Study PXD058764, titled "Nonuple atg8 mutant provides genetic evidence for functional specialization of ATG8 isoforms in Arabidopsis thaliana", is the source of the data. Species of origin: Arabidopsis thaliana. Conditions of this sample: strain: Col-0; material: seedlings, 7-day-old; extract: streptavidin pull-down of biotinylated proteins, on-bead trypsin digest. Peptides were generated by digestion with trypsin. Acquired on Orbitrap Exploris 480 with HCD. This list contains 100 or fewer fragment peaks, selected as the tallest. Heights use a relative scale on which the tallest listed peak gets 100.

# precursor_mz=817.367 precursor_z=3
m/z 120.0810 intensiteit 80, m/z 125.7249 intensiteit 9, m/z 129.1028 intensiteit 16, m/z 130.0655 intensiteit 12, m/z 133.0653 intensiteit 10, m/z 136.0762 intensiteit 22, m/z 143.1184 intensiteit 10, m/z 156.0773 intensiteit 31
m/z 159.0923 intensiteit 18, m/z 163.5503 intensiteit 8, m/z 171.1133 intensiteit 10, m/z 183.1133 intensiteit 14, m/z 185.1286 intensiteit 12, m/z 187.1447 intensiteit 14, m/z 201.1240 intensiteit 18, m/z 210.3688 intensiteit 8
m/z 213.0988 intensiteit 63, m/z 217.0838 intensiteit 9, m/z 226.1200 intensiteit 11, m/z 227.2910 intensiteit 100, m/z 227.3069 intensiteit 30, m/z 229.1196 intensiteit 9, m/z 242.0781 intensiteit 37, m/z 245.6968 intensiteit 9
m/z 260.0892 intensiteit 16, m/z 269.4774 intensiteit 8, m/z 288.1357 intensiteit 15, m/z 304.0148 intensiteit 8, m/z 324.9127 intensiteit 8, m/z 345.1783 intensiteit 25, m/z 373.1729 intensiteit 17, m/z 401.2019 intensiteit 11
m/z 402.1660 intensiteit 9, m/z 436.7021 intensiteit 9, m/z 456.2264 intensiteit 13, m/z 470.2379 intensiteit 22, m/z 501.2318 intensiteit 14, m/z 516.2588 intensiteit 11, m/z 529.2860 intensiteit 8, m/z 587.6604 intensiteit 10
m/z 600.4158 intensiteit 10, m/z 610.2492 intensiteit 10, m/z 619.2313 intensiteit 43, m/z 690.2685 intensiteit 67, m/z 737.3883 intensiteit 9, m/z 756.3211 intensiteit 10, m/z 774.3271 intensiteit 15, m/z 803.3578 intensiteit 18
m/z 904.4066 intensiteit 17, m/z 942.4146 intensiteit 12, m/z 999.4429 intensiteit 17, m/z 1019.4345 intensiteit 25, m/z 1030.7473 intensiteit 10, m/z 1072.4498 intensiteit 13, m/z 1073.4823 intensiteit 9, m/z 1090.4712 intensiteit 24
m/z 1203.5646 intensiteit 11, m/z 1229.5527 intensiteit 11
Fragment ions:
156.0773 → y1 +H
213.0988 → y2 +G
470.2379 → y5 +GTV
619.2313 → y6 +C(mmts)
690.2685 → y7 +A
803.3578 → y8 +L
904.4066 → y9 +T
1019.4345 → y10 +D
1090.4712 → y11 +A
1203.5646 → y12 +L
260.0892 → b3 +DSG
373.1729 → b4 +L
501.2318 → b5 +Q
774.3271 → b8 +TGD
942.4146 → b10 +PA
999.4429 → b11 +G
1072.4498 → y11-H2O
242.0781 → b3-H2O
756.3211 → b8-H2O
1229.5527 → b13-H2O
345.1783 → a4
143.1184 → int GL-CO
171.1133 → int GL
183.1133 → int TV-H2O
185.1286 → int LA
201.1240 → int TV
217.0838 → int DT
226.1200 → int PAG
401.2019 → int TLAD
402.1660 → int QTGD
120.0810 → immonium F
Putative peptide: DSGLQTGDPAGFTLADTLAC(mmts)GTVGH (0.99)
Modified residues: methylthio (MMTS) blocking on C20
Elemental formula: C102H160N28O38S2
Calculated monoisotopic mass: 2449.0890 Da
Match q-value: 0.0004
Measured neutral mass: 2449.079 Da
Peptide ends: one end was not made by the enzyme
Residues whose order the peaks leave open: D1-G3, T6-D8, P9-A10, F12-T13, G21-V23